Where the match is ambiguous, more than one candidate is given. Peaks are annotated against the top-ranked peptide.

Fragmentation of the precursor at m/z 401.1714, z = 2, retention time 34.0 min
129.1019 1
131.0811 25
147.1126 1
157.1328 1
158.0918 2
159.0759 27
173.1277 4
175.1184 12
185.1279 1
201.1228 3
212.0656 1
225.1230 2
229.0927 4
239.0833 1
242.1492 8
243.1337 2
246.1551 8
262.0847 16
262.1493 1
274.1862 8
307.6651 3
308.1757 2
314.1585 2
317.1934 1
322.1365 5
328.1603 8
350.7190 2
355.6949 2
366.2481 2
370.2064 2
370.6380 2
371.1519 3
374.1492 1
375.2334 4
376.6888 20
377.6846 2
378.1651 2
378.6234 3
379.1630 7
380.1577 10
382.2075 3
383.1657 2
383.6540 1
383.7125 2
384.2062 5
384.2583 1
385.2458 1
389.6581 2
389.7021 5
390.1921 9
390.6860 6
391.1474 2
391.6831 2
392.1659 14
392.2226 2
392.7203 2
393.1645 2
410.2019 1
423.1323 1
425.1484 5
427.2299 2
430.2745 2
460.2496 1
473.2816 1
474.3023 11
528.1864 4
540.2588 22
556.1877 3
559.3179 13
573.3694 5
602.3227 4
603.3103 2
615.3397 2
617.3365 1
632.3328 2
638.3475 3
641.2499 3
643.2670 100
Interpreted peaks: {"y5": 643.27, "b2": 159.08, "a2": 131.08, "y4": 540.26, "b3": 262.08, "precursor-H2O++": 392.17, "y1": 175.12, "y2": 246.16, "b4": 425.15, "y5++": 322.14, "b5": 556.19, "y1-NH3": 158.09}
Best hit: SACYMAR (probable)
Molecular formula: C32H52N10O10S2
Theoretical neutral mass: 800.3309 Da
Share of listed intensity explained: 52%
Bonds covered: 5 of 6
Observed mass: 800.328 Da

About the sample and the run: Proteins were proteolysed with trypsin. Peptides were fragmented with CID and the spectra were recorded on LTQ Orbitrap Velos.